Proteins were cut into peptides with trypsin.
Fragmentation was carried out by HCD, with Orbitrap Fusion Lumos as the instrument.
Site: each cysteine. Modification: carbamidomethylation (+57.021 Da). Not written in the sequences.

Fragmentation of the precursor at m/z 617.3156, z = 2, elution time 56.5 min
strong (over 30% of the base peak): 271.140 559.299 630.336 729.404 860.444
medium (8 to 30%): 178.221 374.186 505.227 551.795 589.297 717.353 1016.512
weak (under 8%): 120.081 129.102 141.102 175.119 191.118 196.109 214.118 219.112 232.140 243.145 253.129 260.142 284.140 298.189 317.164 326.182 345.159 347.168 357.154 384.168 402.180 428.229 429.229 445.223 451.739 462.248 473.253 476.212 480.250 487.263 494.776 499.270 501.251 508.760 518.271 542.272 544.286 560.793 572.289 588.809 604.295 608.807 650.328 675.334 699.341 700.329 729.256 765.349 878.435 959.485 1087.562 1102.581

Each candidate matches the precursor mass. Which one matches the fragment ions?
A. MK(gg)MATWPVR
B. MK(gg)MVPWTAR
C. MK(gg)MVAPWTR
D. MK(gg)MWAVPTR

Answer: C (MK(gg)MVAPWTR). For the b and y ions, the match counts are 7 for A, 9 for B, 12 for C and 7 for D.

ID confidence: 99%
Fragment ions:
175.119 → y1
284.140 → int. PW
374.186 → b2
445.223 → y3-NH3
462.248 → y3
473.253 → int. K(gg)MV
505.227 → b3
542.272 → y4-NH3
551.795 → y8++
559.299 → y4
604.295 → b4
608.807 → precursor-NH3++
630.336 → y5
675.334 → b5
729.404 → y6
860.444 → y7
1102.581 → y8